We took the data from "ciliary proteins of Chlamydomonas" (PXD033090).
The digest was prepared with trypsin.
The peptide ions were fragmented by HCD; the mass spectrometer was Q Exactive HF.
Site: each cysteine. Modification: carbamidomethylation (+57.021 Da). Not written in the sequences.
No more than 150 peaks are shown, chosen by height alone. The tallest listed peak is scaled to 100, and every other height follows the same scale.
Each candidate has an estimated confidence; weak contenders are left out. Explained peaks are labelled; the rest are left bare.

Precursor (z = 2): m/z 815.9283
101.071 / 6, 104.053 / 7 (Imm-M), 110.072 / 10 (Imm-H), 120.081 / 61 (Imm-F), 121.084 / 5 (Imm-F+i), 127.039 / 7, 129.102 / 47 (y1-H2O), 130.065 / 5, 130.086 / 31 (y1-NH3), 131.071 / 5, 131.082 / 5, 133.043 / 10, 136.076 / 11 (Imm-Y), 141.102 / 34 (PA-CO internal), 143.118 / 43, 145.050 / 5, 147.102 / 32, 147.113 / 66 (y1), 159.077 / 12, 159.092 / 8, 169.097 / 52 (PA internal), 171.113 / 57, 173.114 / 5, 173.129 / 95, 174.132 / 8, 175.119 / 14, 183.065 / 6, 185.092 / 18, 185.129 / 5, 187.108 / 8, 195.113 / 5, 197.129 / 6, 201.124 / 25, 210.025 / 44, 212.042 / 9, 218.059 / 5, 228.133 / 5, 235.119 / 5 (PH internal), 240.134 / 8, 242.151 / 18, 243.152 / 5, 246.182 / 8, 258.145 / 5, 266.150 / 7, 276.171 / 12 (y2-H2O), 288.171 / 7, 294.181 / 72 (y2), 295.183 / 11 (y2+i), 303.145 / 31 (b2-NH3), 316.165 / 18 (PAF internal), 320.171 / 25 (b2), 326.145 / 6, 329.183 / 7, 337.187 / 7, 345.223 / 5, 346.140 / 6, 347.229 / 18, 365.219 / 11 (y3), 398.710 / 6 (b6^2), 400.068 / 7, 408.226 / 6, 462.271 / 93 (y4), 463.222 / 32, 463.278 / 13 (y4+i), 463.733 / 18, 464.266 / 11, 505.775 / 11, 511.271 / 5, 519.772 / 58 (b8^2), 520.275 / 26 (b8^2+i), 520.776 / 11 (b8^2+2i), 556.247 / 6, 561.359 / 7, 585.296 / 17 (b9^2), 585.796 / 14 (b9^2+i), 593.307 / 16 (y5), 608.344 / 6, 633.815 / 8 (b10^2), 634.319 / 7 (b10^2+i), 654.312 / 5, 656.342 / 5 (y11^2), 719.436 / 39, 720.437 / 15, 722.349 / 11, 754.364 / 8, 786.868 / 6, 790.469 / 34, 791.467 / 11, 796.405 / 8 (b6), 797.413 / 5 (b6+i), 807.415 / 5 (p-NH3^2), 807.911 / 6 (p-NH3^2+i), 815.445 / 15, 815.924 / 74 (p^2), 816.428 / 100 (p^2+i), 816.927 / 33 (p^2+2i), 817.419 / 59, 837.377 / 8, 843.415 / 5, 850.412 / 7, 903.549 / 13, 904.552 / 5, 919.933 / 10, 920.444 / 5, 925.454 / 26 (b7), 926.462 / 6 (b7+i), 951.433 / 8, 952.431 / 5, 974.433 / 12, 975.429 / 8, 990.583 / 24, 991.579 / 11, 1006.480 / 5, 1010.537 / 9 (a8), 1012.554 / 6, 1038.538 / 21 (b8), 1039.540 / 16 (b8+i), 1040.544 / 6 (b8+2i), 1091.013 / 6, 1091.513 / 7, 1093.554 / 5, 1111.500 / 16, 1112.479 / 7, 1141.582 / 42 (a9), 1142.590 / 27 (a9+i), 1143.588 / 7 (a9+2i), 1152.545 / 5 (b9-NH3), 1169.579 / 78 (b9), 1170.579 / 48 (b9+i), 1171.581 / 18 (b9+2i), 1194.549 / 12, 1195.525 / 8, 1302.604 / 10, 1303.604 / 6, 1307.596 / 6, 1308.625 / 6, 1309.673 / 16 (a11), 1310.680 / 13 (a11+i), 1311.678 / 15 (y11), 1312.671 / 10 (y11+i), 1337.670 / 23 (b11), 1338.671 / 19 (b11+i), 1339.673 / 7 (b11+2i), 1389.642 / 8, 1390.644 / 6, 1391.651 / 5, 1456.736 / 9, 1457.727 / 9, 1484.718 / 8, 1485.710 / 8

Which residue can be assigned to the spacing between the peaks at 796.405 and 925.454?
Spacing 129.049 -> glutamate (E), residue mass 129.043.

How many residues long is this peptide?
A total of 13 residues.

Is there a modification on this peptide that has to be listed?
The answer is no.

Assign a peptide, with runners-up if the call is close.
YRPHLEELMPAFK
Reliability: confident, 99%

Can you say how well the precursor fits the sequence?
Calculated m/z: 815.9241; error: +5.1 ppm.

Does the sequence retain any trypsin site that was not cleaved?
Zero missed sites.

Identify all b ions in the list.
b2, b6, b7, b8, b9, b10 and b11.